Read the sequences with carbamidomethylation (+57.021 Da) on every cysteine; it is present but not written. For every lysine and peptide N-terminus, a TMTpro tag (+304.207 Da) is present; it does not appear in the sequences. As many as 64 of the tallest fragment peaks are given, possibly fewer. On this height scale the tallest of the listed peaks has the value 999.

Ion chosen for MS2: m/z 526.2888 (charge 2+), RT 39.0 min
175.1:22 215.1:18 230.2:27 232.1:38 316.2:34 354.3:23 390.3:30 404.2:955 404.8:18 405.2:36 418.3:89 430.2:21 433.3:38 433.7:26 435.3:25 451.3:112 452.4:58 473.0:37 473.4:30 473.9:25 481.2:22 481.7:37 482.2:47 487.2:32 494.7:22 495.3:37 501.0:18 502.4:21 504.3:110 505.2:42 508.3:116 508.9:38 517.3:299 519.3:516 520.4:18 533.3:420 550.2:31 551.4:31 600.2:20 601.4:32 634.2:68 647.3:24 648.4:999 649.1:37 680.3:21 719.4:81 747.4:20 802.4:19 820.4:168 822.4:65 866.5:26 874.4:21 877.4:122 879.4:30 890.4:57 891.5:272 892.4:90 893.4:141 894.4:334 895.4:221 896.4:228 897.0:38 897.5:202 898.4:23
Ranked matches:
* IDDATGR [99%]
Mods: only the fixed ones | Chemical formula: C37[13C]7H75N11[15N]2O16 | Calculated monoisotopic mass: 1050.5630 Da | Order not fixed by the main ion series: none
Explained peaks: 648.4 -> b3, 404.2 -> y4, 519.3 -> y5, 533.3 -> b2, 517.3 -> precursor-H2O++, 820.4 -> b5, 877.4 -> b6, 418.3 -> b1, 719.4 -> b4, 634.2 -> y6, 232.1 -> y2, 316.2 -> y3-NH3, 390.3 -> a1, 175.1 -> y1, 802.4 -> b5-H2O, 520.4 -> y5 M+1, 215.1 -> y2-NH3

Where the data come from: The sample material stems from Streptomyces formicae. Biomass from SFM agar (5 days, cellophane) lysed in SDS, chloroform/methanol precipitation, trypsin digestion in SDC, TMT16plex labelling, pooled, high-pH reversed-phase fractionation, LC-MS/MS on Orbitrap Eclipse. Experimental condition: material: whole-cell biomass; medium: SFM agar; time: 5 days growth. Digested with trypsin. The spectra come from Orbitrap Eclipse, and fragmentation was by CID. MS2 resolution: low (0.5 m/z tolerance).